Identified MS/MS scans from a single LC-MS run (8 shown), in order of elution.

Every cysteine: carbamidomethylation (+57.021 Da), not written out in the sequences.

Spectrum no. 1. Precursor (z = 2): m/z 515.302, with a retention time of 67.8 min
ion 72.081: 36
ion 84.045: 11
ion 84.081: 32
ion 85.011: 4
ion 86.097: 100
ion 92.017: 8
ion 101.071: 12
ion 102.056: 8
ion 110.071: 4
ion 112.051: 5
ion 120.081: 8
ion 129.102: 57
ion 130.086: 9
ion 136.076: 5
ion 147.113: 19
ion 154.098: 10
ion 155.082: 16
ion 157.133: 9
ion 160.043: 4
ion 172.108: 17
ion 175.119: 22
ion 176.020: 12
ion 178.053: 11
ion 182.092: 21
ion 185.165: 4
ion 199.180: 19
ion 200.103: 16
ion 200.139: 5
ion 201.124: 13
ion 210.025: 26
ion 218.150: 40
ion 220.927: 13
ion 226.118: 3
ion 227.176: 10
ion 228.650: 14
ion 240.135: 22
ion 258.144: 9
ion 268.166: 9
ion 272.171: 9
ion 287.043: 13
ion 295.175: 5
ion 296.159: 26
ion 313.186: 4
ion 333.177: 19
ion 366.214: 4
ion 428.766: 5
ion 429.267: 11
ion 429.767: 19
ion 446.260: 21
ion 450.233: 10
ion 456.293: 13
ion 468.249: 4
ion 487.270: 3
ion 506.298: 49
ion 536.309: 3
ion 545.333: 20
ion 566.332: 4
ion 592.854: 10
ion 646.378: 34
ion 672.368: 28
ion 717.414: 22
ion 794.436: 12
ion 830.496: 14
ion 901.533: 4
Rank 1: QALATVIDAK 0.99
Formula: C45H80N12O15; Explained intensity: 62%; Backbone bonds with an ion: 9 of 9
Fragment annotation: 72.081: imm. V | 84.045: imm. Q-NH3 | 84.081: imm. K-NH3 | 86.097: imm. L/I | 101.071: a1 | 129.102: y1-H2O | 130.086: y1-NH3 | 147.113: y1 | 172.108: a2 | 182.092: b2-H2O | 200.103: b2 | 200.139: y2-H2O | 201.124: y2-NH3 | 218.150: y2 | 295.175: b3-H2O | 296.159: b3-NH3 | 313.186: b3 | 333.177: y3 | 366.214: b4-H2O | 446.260: y4 | 468.249: b5-NH3 | 506.298: prec-H2O++ | 545.333: y5 | 566.332: b6-H2O | 646.378: y6 | 717.414: y7 | 794.436: b8-H2O | 830.496: y8 | 901.533: y9

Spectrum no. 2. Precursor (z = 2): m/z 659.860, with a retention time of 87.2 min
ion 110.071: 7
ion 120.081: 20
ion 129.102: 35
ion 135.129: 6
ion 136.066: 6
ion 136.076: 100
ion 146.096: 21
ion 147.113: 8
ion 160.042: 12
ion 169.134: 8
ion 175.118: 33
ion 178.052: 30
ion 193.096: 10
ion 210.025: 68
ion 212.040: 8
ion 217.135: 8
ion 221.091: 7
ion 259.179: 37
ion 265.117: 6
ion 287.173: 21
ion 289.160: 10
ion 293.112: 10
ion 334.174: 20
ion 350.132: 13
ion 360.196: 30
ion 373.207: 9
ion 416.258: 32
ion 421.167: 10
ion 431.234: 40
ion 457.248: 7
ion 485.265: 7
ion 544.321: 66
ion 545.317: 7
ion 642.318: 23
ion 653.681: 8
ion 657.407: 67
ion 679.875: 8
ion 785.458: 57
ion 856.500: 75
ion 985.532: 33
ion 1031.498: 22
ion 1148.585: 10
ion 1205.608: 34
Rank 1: IGYEAQLLAANR 0.99
Formula: C58H95N17O18; Explained intensity: 60%; Backbone bonds with an ion: 11 of 11
Fragment annotation: 136.076: imm. Y | 175.118: y1 | 193.096: internal GY-CO | 221.091: internal GY | 265.117: internal YE-CO | 289.160: y2 | 293.112: internal YE | 334.174: b3 | 350.132: internal GYE | 360.196: y3 | 421.167: internal GYEA | 431.234: y4 | 544.321: y5 | 657.407: y6 | 785.458: y7 | 856.500: y8 | 985.532: y9 | 1148.585: y10 | 1205.608: y11

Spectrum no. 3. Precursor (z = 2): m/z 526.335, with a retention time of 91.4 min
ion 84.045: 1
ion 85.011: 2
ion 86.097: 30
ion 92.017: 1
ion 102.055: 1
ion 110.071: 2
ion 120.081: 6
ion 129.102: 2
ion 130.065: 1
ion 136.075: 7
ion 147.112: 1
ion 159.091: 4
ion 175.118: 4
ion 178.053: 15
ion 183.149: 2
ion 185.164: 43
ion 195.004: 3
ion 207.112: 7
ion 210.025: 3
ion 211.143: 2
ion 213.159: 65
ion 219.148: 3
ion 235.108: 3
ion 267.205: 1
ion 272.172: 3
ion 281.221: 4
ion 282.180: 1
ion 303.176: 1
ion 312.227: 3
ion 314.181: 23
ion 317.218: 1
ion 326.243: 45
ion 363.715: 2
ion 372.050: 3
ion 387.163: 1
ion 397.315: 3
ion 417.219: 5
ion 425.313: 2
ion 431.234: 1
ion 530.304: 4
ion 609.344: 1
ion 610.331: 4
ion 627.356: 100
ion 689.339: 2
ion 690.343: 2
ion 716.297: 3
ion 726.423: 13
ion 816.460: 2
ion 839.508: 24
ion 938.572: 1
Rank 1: LVLVPLANGR 0.99
Formula: C48H86N14O12; Explained intensity: 81%; Backbone bonds with an ion: 7 of 9
Fragment annotation: 86.097: imm. L/I | 175.118: y1 | 183.149: internal PL-CO | 185.164: a2 | 211.143: internal PL | 213.159: b2 | 282.180: internal PLA | 312.227: internal VLV | 314.181: y6++ | 326.243: b3 | 363.715: y7++ | 397.315: a4 | 417.219: y4 | 425.313: b4 | 530.304: y5 | 610.331: y6-NH3 | 627.356: y6 | 726.423: y7 | 839.508: y8 | 938.572: y9

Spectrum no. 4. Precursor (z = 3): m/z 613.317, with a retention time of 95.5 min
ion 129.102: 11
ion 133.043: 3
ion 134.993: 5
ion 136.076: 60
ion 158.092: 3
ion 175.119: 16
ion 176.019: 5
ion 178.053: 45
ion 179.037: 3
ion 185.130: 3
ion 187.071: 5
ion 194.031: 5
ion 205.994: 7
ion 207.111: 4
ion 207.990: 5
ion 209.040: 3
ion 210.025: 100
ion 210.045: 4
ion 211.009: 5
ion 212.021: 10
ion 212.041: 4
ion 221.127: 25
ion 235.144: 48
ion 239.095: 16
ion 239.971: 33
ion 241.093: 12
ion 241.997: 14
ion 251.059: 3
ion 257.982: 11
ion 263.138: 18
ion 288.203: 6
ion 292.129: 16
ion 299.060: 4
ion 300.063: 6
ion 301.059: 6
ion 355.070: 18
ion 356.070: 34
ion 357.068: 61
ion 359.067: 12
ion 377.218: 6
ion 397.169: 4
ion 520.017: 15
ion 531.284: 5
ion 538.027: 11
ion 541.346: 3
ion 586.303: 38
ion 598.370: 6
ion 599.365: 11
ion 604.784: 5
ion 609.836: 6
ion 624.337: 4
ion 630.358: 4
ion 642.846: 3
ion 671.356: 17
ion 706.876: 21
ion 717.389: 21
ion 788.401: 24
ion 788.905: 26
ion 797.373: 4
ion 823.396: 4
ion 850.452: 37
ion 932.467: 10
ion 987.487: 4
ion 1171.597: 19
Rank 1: VYYAGLPSHPQHELAR 0.90
Formula: C84H124N24O23; Explained intensity: 36%; Backbone bonds with an ion: 7 of 15
Fragment annotation: 136.076: imm. Y | 158.092: y1-NH3 | 175.119: y1 | 235.144: a2 | 263.138: b2 | 292.129: internal YAG | 586.303: y10++ | 642.846: y11++ | 671.356: y12++ | 706.876: y13++ | 788.401: y14++ | 788.905: y14++ iso1 | 850.452: y7 | 1171.597: y10

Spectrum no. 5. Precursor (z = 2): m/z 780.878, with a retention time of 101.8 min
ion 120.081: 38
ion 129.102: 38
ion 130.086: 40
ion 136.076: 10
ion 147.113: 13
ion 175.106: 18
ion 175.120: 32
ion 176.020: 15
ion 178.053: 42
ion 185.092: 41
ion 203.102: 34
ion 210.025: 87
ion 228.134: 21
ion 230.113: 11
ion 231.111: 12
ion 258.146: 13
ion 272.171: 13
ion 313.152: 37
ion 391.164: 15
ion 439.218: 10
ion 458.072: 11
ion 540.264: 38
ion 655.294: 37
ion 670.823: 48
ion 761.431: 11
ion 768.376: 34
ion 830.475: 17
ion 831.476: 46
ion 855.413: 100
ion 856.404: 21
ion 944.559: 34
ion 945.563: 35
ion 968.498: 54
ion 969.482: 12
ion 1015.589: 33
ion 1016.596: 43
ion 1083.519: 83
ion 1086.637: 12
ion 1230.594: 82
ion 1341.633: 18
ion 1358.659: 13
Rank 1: TTQFDLSLDTYEK 0.99
Formula: C69H105N15O26; Explained intensity: 63%; Backbone bonds with an ion: 10 of 12
Fragment annotation: 120.081: imm. F | 129.102: y1-H2O | 130.086: y1-NH3 | 136.076: imm. Y | 147.113: y1 | 175.106: a2 | 185.092: b2-H2O | 203.102: b2 | 230.113: internal TQ | 258.146: y2-H2O | 313.152: b3-H2O | 391.164: internal QFD | 439.218: y3 | 540.264: y4 | 655.294: y5 | 670.823: y11-H2O++ | 768.376: y6 | 855.413: y7 | 968.498: y8 | 1083.519: y9 | 1230.594: y10 | 1341.633: y11-NH3 | 1358.659: y11

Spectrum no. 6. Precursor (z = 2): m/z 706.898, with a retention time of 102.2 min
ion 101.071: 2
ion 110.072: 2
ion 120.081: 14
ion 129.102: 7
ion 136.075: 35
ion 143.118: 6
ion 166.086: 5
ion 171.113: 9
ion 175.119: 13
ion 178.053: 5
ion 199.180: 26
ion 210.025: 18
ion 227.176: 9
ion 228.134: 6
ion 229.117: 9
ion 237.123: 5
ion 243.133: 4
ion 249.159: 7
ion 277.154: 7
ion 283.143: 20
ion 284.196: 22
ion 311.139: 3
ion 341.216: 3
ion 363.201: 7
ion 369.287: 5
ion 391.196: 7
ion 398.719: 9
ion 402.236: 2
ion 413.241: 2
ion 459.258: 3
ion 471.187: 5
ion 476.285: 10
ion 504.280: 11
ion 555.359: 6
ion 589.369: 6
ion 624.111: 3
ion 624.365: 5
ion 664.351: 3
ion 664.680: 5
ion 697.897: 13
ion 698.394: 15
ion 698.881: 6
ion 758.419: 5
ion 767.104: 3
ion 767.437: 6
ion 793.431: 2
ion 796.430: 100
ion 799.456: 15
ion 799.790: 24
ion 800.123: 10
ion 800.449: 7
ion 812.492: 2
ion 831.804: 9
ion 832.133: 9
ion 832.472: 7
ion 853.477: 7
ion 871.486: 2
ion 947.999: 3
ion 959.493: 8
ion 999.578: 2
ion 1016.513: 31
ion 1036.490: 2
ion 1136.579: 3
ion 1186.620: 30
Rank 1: LIGLGYPGGPEIAR 0.90
Formula: C65H105N17O18; Explained intensity: 54%; Backbone bonds with an ion: 6 of 13
Fragment annotation: 136.075: imm. Y | 143.118: internal IG-CO | 171.113: internal IG | 175.119: y1 | 199.180: a2 | 227.176: b2 | 228.134: internal GLG | 243.133: internal EI | 284.196: b3 | 341.216: internal IGLG | 391.196: internal GLGY | 398.719: y8++ | 697.897: prec-H2O++ | 698.394: prec-H2O++ iso1 | 796.430: y8 | 959.493: y9 | 1016.513: y10 | 1186.620: y12

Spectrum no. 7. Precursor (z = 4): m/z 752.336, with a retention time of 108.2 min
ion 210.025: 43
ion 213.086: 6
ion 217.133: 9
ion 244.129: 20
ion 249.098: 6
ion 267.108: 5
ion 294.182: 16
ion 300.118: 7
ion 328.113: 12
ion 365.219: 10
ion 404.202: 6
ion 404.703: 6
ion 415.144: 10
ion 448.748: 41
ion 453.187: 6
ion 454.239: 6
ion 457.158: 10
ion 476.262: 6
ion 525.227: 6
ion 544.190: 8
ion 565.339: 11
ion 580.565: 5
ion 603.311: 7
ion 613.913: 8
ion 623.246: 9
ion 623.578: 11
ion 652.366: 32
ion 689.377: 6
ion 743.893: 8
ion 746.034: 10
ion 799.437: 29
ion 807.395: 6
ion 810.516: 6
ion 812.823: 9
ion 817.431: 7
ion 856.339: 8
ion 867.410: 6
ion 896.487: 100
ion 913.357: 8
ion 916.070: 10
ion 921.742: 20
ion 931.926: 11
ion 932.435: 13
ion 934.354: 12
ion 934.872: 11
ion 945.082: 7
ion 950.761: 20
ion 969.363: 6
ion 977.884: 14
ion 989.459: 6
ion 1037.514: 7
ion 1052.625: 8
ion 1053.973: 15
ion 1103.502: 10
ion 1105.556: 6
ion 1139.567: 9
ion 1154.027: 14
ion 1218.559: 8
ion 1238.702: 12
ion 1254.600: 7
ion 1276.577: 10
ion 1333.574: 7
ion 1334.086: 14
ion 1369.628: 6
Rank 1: GVSPDDETVEDERHADDNEPFSSLAFK 0.99
Formula: C127H188N34O51; Explained intensity: 63%; Backbone bonds with an ion: 19 of 26
Fragment annotation: 213.086: internal PD | 244.129: b3 | 294.182: y2 | 300.118: internal SPD | 328.113: internal PDD | 365.219: y3 | 415.144: internal SPDD | 448.748: y8++ | 457.158: internal PDDE | 565.339: y5 | 603.311: internal PFSSLA | 623.246: b17+++ | 623.578: b17+++ iso1 | 652.366: y6 | 799.437: y7 | 867.410: y15++ | 896.487: y8 | 921.742: y24+++ | 931.926: y16++ | 932.435: y16++ iso1 | 950.761: y25+++ | 989.459: y17++ | 1053.973: y18++ | 1103.502: y19++ | 1139.567: y10 | 1154.027: y20++ | 1218.559: y21++ | 1254.600: y11 | 1333.574: y23++ | 1334.086: y23++ iso1 | 1369.628: y12

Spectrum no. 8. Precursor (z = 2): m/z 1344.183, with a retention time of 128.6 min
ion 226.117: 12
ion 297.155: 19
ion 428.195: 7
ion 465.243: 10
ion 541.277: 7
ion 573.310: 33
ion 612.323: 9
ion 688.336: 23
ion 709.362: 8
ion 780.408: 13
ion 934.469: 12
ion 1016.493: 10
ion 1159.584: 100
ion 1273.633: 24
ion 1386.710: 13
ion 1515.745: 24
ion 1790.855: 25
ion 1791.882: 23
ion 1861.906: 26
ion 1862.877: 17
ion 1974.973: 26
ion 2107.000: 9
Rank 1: VSVPQAMLAFQELNPGAFVDGNINR 0.90
Formula: C119H187N33O36S; Explained intensity: 78%; Backbone bonds with an ion: 10 of 24
Fragment annotation: 226.117: internal PQ | 297.155: internal PQA | 428.195: internal PQAM | 541.277: internal PQAML | 573.310: y5 | 688.336: y6 | 934.469: y8 | 1159.584: y11 | 1273.633: y12 | 1386.710: y13 | 1515.745: y14 | 1790.855: y16 | 1861.906: y17 | 1974.973: y18

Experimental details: The specimen is from Pseudomonas aeruginosa PAO1. Recorded for this sample: strain: PAO1; material: cell lysate; medium: iron-starvation medium. The proteins were cleaved with trypsin. The peptides were measured on Q Exactive.